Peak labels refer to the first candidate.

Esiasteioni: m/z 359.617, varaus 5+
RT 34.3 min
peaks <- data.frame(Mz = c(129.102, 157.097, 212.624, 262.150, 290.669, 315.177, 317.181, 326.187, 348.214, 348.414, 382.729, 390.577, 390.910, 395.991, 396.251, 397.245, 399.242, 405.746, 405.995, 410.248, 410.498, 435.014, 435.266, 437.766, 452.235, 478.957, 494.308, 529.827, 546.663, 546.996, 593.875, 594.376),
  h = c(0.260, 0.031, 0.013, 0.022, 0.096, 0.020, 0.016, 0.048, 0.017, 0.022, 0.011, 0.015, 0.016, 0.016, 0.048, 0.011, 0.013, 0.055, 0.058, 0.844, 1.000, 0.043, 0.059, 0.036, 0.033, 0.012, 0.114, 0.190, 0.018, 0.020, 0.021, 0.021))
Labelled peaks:
129.102  a(2)+
157.097  b(2)+
262.150  y(2)+
315.177  internal-GTR
348.214  y(15)^5
348.414  y(15)^5 isotope
396.251  y(10)+++
397.245  b(11)+++
437.766  y(7)++
452.235  internal-GTRH
494.308  y(8)++
529.827  y(9)++
546.663  y(14)+++
546.996  y(14)+++ isotope
593.875  y(10)++
594.376  y(10)++ isotope
Putative peptide: GVGTRHKALIRIMVSR - 90%
Elemental formula: C77H140N28O19S | Theoretical neutral mass: 1793.0570 Da | Explained intensity: 28% | Bond coverage: 8 of 15 | From protein: Annexin A1 (ANXA1, P04083) | Protein positions: 288-303 | Taxon: Homo sapiens | Observed mass: 1793.049 Da | Order not shown by the fragments: G3-H6, I10-R11, I12-V14, S15-R16

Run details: Sample source (organism): Homo sapiens. Proteolysis: trypsin. The fragmentation method was HCD.